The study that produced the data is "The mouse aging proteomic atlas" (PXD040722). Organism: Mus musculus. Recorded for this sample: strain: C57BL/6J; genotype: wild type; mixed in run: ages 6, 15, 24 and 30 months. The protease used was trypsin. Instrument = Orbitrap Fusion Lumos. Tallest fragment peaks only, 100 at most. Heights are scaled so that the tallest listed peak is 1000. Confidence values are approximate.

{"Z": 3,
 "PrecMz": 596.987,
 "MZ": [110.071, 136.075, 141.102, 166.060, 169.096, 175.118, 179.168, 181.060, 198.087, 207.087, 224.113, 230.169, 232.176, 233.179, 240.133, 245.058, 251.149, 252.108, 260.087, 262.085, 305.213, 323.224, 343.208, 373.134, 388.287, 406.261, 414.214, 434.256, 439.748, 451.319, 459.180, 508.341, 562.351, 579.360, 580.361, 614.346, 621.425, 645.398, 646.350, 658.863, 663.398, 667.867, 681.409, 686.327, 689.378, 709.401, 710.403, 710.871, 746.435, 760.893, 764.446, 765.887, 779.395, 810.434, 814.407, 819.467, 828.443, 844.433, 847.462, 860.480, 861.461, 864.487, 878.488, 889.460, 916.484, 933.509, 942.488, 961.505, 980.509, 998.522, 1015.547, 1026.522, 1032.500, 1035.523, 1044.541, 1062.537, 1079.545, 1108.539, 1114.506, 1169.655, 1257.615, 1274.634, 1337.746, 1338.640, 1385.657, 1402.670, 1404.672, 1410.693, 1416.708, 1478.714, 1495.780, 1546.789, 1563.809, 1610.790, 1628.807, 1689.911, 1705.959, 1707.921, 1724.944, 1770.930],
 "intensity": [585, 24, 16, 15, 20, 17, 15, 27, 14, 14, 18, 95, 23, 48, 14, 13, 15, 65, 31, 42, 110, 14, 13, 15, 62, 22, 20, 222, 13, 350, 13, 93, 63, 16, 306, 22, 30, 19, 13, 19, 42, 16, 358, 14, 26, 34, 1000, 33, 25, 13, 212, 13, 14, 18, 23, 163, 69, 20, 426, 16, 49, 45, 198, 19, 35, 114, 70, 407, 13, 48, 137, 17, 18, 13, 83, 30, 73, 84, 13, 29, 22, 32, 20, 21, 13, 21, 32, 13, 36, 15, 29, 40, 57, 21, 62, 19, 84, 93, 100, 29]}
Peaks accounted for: [(451.319, "y1 +K[TMTpro]"), (580.361, "y2 +E"), (681.409, "y3 +T"), (828.443, "y4 +M[Oxidation]"), (942.488, "y5 +N"), (1079.545, "y6 +H"), (434.256, "b1 +[TMTpro]-E"), (710.403, "b3 +YL"), (847.462, "b4 +H"), (961.505, "b5 +N"), (1108.539, "b6 +M[Oxidation]"), (1338.640, "b8 +TE"), (562.351, "y2-18"), (663.398, "y3-18"), (764.446, "y4-64"), (810.434, "y4-18"), (878.488, "y5-64"), (1015.547, "y6-64"), (1044.541, "b6-64"), (1274.634, "b8-64"), (406.261, "a1"), (819.467, "a4"), (933.509, "a5"), (224.113, "internal HN-28"), (251.149, "internal LH"), (252.108, "internal HN"), (262.085, "internal NM[Oxidation]"), (414.214, "internal YLH"), (110.071, "imm. H"), (136.075, "imm. Y"), (305.213, "cleaved tag")]
Assignment: [TMTpro]-EYLHNM[Oxidation]TEK[TMTpro]
Assignment confidence: 99%
Mods: a TMTpro tag on the N-terminus, oxidation on M6 and a TMTpro tag on K9
Monoisotopic mass: 1787.9373 Da
Cleavages seen: 7 of 8
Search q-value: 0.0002
From protein: Succinate dehydrogenase assembly factor 2, mitochondrial (Sdhaf2, Q8C6I2)
Position in protein: 90-98
Organism: Mus musculus
Observed mass: 1787.939 Da